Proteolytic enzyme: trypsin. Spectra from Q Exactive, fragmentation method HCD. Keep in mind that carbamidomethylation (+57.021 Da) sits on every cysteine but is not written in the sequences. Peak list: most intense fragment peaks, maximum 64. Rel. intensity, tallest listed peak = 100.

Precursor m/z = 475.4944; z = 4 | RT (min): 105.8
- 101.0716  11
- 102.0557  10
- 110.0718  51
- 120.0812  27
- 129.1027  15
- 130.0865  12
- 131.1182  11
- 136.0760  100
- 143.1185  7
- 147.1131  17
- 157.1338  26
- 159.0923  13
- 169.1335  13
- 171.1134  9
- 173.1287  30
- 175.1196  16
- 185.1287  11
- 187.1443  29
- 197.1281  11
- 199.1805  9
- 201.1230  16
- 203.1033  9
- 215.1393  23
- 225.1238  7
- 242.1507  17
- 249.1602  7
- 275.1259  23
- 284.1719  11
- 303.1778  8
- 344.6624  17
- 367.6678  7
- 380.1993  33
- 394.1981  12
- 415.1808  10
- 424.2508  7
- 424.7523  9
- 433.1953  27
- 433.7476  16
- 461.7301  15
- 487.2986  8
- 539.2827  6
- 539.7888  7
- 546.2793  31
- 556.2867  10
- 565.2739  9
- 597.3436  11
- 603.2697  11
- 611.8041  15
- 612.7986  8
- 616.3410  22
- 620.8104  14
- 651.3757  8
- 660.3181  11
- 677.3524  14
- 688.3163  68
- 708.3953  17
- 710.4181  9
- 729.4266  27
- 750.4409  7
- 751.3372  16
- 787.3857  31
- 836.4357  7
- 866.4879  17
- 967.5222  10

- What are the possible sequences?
  HHSALLENMHIEQLAR [90%]

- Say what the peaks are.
  imm Q (101.0716), imm E (102.0557), imm H (110.0718), y1 (175.1196), b2 (275.1259), b4-H2O (415.1808), b4 (433.1953), y7++ (433.7476), y4 (487.2986), b5 (546.2793), y9++ (556.2867), y10-H2O++ (611.8041), y5 (616.3410), y10++ (620.8104), y11++ (677.3524), y6 (729.4266), y7 (866.4879)

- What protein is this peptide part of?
  Nuclear receptor coactivator 7 (NCOA7, Q5ZMS4, Gallus gallus), residues 743 to 758.

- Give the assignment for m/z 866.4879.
  The peak at m/z 866.4879 is y7: the last 7 residues (HIEQLAR), charge 1+.

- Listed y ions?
  y1, y4, y5, y6, y7, y9, y10 and y11.